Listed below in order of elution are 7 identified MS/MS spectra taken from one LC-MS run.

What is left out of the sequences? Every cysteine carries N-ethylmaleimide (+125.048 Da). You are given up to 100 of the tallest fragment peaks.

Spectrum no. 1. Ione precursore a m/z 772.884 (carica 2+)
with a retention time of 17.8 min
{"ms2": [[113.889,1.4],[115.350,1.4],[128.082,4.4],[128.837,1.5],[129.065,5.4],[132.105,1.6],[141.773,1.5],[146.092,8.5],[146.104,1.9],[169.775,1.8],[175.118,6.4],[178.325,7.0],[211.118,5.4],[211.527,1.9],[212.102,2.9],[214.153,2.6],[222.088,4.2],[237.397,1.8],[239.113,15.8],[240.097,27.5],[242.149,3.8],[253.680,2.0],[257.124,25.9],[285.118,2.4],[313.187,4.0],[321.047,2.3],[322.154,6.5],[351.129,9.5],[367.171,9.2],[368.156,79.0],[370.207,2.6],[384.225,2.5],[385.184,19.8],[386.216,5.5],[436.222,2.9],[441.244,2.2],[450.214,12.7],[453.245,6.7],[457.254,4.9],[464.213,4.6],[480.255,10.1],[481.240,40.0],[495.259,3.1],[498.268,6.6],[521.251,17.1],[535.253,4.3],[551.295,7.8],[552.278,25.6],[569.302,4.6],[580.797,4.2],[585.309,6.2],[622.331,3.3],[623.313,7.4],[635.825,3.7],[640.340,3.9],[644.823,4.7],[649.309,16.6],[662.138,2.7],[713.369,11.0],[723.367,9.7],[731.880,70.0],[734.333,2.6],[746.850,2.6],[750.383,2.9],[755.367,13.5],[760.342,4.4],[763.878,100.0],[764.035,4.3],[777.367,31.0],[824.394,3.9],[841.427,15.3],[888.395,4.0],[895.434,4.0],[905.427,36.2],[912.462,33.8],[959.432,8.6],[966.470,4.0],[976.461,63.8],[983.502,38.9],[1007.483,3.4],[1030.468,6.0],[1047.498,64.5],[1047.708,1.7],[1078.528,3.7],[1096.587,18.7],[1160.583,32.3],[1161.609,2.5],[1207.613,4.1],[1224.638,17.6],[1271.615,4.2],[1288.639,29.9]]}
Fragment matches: 175.118: y1, 322.154: y2, 450.214: y3, 521.251: y4, 649.309: y5, 777.367: y6, 905.427: y7, 976.461: y8, 1047.498: y9, 1160.583: y10, 580.797: y10(2+), 1288.639: y11, 644.823: y11(2+), 257.124: b2, 385.184: b3, 498.268: b4, 569.302: b5, 640.340: b6, 386.216: y3-64, 457.254: y4-64, 585.309: y5-64, 713.369: y6-64, 760.342: y6-17, 841.427: y7-64, 888.395: y7-17, 912.462: y8-64, 959.432: y8-17, 983.502: y9-64, 1030.468: y9-17, 1096.587: y10-64, 1224.638: y11-64, 1271.615: y11-17, 239.113: b2-18, 240.097: b2-17, 367.171: b3-18, 368.156: b3-17, 480.255: b4-18, 481.240: b4-17, 551.295: b5-18, 552.278: b5-17, 622.331: b6-18, 623.313: b6-17, 750.383: b7-18, 1007.483: b9-17, 1078.528: b10-17, 763.878: parent-18(2+), 214.153: QL-28 internal, 242.149: QL internal, 313.187: QLA internal, 370.207: QQL internal, 384.225: QLAA internal, 441.244: QQLA internal
First choice: QQQLAAQQQAQM[Oxidation]R 99%
Elemental formula: C61H105N23O22S | Bonds covered: 11 of 12 | Residues whose order the peaks leave open: none

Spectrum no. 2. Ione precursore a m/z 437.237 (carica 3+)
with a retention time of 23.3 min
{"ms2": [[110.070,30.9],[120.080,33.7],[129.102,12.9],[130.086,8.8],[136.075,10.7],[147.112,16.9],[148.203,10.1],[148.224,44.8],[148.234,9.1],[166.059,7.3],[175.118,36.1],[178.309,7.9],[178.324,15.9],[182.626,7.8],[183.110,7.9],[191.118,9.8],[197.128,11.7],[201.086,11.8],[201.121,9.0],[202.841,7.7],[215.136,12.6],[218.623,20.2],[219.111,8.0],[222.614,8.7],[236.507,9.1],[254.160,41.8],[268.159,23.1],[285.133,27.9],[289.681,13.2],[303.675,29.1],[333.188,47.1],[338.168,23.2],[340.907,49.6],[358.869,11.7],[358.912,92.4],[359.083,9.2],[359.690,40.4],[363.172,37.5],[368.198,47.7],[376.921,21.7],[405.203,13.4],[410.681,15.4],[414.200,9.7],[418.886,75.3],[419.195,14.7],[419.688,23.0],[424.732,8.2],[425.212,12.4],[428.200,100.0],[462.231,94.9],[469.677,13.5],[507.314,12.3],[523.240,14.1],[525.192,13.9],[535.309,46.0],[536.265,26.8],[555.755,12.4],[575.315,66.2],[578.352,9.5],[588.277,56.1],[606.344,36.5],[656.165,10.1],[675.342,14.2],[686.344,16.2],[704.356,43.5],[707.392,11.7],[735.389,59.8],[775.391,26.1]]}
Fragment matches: 175.118: y1, 333.188: y3, 462.231: y4, 575.315: y5, 704.356: y6, 775.391: y7, 218.623: b4(2+), 535.309: b5, 268.159: b5(2+), 606.344: b6, 303.675: b6(2+), 735.389: b7, 368.198: b7(2+), 222.614: y4-18(2+), 686.344: y6-18, 359.690: b7-17(2+), 507.314: a5, 578.352: a6, 707.392: a7, 110.070: immonium H
First choice: HRAAVAELESAR 99%
Elemental formula: C54H92N20O18 | Bonds covered: 7 of 11 | Residues whose order the peaks leave open: H1-A4, S10-A11

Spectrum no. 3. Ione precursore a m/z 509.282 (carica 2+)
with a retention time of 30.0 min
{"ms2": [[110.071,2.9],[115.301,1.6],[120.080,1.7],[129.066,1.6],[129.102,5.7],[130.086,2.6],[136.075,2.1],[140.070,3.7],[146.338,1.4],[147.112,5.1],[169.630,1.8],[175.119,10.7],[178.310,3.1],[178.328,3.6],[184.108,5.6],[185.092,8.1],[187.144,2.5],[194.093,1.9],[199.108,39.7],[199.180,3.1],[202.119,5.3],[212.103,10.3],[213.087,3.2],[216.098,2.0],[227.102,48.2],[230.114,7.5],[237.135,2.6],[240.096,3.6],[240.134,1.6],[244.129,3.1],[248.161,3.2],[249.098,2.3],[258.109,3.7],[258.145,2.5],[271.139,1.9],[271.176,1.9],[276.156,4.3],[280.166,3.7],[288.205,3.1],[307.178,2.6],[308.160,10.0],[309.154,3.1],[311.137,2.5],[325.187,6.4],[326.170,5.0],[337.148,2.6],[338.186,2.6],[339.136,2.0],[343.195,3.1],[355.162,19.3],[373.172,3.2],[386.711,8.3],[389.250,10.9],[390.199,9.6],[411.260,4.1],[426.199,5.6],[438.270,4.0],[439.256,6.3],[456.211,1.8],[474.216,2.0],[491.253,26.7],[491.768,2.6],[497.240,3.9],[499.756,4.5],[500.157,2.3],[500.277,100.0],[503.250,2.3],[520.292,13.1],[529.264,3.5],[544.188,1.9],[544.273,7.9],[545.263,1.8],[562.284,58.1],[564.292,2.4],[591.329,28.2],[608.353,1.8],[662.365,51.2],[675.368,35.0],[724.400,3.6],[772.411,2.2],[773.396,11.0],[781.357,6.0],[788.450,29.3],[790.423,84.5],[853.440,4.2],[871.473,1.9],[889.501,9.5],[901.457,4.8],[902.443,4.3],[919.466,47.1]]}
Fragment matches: 147.112: y1, 276.156: y2, 390.199: y3, 491.253: y4, 562.284: y5, 675.368: y6, 338.186: y6(2+), 788.450: y7, 889.501: y8, 230.114: b2, 343.195: b3, 129.102: y1-18, 130.086: y1-17, 258.145: y2-18, 373.172: y3-17, 474.216: y4-17, 544.273: y5-18, 545.263: y5-17, 212.103: b2-18, 213.087: b2-17, 325.187: b3-18, 326.170: b3-17, 438.270: b4-18, 439.256: b4-17, 724.400: b7-18, 853.440: b8-18, 202.119: a2, 500.277: parent-18(2+), 216.098: TN internal
First choice: QTLLATNEK 99%
Elemental formula: C43H76N12O16 | Bonds covered: 8 of 8 | Residues whose order the peaks leave open: none

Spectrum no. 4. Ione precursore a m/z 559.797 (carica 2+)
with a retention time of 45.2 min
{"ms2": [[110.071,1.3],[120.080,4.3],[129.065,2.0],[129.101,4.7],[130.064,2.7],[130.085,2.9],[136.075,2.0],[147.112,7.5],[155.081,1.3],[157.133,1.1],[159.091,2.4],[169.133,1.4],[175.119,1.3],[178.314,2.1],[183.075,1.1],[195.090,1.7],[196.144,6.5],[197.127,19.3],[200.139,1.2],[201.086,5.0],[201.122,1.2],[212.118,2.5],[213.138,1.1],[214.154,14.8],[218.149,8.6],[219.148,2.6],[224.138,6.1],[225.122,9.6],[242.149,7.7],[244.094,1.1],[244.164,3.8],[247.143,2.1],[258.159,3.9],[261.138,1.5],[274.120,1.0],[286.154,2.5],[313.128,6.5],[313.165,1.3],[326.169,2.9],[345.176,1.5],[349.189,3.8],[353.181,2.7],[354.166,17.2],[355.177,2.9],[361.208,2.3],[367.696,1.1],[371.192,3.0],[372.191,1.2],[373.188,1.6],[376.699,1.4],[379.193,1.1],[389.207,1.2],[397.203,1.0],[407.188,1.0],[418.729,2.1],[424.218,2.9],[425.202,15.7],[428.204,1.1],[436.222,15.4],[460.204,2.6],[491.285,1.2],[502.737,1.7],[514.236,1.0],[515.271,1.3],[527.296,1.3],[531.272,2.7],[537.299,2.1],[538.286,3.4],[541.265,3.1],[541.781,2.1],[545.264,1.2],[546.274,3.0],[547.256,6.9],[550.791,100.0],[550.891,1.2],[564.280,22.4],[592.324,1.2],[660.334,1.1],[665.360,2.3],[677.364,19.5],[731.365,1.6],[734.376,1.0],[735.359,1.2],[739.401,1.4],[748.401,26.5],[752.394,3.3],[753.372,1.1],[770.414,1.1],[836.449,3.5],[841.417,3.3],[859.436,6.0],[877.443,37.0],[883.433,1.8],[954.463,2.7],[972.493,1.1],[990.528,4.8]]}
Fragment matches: 147.112: y1, 218.149: y2, 349.189: y3, 436.222: y4, 564.280: y5, 677.364: y6, 748.401: y7, 877.443: y8, 990.528: y9, 242.149: b2, 371.192: b3, 129.101: y1-18, 130.085: y1-17, 200.139: y2-18, 201.122: y2-17, 546.274: y5-18, 547.256: y5-17, 660.334: y6-17, 859.436: y8-18, 224.138: b2-18, 225.122: b2-17, 353.181: b3-18, 354.166: b3-17, 424.218: b4-18, 425.202: b4-17, 537.299: b5-18, 538.286: b5-17, 665.360: b6-18, 752.394: b7-18, 753.372: b7-17, 883.433: b8-18, 954.463: b9-18, 214.154: a2, 550.791: parent-18(2+), 183.075: EA-18 internal, 201.086: EA internal
First choice: QLEALQSMAK 99%
Elemental formula: C47H83N13O16S | Bonds covered: 9 of 9 | Residues whose order the peaks leave open: none

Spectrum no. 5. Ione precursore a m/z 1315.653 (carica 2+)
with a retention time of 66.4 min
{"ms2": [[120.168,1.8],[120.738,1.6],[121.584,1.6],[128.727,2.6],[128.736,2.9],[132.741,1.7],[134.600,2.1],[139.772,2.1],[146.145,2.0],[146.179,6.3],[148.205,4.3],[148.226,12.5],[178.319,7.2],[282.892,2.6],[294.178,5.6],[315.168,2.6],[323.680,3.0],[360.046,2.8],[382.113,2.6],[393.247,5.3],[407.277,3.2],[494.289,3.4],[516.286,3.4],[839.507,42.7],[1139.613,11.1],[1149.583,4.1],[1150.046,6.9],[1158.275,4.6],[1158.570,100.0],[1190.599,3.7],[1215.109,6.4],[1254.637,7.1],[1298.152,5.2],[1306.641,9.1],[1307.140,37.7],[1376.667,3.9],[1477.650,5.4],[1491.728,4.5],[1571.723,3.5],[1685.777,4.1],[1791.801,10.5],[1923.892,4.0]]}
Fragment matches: 516.286: y4, 839.507: y7, 1139.613: y10, 1254.637: y11, 1571.723: y14, 1685.777: y15, 1923.892: y17, 1158.570: y21(2+), 1215.109: y22(2+), 315.168: b3, 1190.599: b11, 1376.667: b13, 1791.801: b17, 1149.583: y21-18(2+), 1150.046: y21-17(2+), 1306.641: parent-18(2+), 1307.140: parent-17(2+), 294.178: PPV internal, 393.247: PPVV internal
First choice: NSLPPVVTHNMADDANDPILNQVR 90%
Elemental formula: C111H180N34O38S | Bonds covered: 10 of 23 | Residues whose order the peaks leave open: N1-S2, P4-V7, T8-H9, A12-D13, A15-D17, P18-L20, N21-R24

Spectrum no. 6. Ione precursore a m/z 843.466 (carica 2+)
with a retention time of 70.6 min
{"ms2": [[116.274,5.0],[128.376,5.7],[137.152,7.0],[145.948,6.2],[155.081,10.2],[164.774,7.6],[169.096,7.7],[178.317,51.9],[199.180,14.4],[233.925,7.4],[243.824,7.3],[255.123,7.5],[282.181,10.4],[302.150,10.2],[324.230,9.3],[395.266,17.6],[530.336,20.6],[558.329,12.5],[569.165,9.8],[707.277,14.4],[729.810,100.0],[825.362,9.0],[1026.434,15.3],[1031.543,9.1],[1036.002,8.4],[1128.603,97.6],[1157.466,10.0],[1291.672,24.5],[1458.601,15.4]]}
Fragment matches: 1031.543: y10, 1128.603: y11, 1291.672: y12, 169.096: b2, 282.181: b3, 395.266: b4, 558.329: b5, 530.336: a5, 324.230: PLL internal
First choice: APLLYPPSSVQFAPAK 90%
Elemental formula: C81H124N18O21 | Bonds covered: 5 of 15 | Residues whose order the peaks leave open: A1-P2, P7-K16

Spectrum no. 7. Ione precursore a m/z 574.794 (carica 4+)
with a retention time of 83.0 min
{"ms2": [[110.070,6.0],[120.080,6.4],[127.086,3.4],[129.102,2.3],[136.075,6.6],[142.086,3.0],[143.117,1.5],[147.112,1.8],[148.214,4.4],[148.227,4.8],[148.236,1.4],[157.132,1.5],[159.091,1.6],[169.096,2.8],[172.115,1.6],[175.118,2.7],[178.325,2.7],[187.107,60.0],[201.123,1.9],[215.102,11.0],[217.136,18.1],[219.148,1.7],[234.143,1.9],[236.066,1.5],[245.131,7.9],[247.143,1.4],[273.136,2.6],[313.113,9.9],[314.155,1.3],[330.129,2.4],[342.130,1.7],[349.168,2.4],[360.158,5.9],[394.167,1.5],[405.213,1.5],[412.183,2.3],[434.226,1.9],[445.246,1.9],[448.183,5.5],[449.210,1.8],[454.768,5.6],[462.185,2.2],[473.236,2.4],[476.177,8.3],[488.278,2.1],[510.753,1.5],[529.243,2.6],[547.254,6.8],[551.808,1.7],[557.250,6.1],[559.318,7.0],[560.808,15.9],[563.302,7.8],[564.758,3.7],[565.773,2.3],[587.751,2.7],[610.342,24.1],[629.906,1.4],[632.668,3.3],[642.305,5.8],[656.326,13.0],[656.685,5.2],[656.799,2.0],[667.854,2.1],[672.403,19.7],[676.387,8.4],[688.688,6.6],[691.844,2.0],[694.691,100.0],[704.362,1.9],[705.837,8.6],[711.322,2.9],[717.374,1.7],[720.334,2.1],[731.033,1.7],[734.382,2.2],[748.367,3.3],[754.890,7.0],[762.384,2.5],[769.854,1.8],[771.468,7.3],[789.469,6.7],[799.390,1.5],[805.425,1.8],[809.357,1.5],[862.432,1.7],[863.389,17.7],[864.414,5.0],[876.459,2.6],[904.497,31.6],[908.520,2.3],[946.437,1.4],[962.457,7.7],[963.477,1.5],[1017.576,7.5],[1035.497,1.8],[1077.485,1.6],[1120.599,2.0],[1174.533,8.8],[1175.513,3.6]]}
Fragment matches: 175.118: y1, 488.278: y4, 559.318: y5, 672.403: y6, 771.468: y7, 908.520: y8, 454.768: y8(2+), 1120.599: y10, 560.808: y10(2+), 610.342: y11(2+), 667.854: y12(2+), 632.668: y16(3+), 694.691: y18(3+), 215.102: b2, 330.129: b3, 799.390: b7, 962.457: b8, 1077.485: b9, 551.808: y10-18(2+), 187.107: a2, 449.210: REY internal, 110.070: immonium H, 136.075: immonium Y
First choice: DVDALREYDVPDHVLAELAR 99%
Elemental formula: C100H158N28O34 | Bonds covered: 13 of 19 | Residues whose order the peaks leave open: D1-V2, L5-E7, P11-D12, E17-A19

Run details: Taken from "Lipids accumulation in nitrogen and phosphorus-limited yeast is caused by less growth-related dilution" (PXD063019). Organisms in this study: Yarrowia lipolytica and Rhodotorula toruloides. The sample: strain: IFO0880; material: cells; method: label-free data-dependent acquisition, Orbitrap Fusion Lumos. The proteins had been digested by trypsin. The peptide ions were fragmented by HCD.